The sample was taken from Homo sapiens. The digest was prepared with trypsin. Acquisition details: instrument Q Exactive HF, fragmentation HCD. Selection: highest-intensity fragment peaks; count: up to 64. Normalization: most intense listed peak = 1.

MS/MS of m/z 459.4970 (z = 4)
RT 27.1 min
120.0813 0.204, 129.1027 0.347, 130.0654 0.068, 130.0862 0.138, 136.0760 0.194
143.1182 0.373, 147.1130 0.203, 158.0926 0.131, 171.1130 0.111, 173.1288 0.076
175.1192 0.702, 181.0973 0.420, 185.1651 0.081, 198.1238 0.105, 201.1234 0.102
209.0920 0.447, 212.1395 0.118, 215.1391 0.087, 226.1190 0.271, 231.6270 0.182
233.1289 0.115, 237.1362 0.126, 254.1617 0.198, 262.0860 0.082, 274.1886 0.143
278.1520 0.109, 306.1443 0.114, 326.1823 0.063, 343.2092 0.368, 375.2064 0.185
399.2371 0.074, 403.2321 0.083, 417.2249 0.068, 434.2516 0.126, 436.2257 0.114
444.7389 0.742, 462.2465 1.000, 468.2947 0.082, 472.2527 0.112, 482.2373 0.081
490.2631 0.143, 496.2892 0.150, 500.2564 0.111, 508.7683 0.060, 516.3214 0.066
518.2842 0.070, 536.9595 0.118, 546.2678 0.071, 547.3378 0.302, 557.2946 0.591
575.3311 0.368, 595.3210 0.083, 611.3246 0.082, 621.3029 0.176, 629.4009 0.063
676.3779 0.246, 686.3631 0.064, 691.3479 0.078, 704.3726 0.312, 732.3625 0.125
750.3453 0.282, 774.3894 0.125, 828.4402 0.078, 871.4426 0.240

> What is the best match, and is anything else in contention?
EPPRLEPQPYREPAR (99%)

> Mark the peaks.
175.1192 y1; 343.2092 y3; 472.2527 y4; 444.7389 y7++; 508.7683 y8++; 557.2946 y9++; 536.9595 y13+++; 158.0926 y1-NH3; 326.1823 y3-NH3; 611.3246 y5-NH3; 774.3894 y6-NH3; 871.4426 y7-NH3; 436.2257 y7-NH3++; 500.2564 y8-NH3++; 209.0920 b2-H2O; 306.1443 b3-H2O; 462.2465 b4-H2O; 231.6270 b4-H2O++; 575.3311 b5-H2O; 704.3726 b6-H2O; 198.1238 int PQ-CO; 226.1190 int PQ; 254.1617 int PR; 399.2371 int RLE; 417.2249 int PYR; 496.2892 int PRLE; 546.2678 int PYRE; 136.0760 Y immonium

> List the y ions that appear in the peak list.
y1, y3, y4, y7, y8, y9 and y13.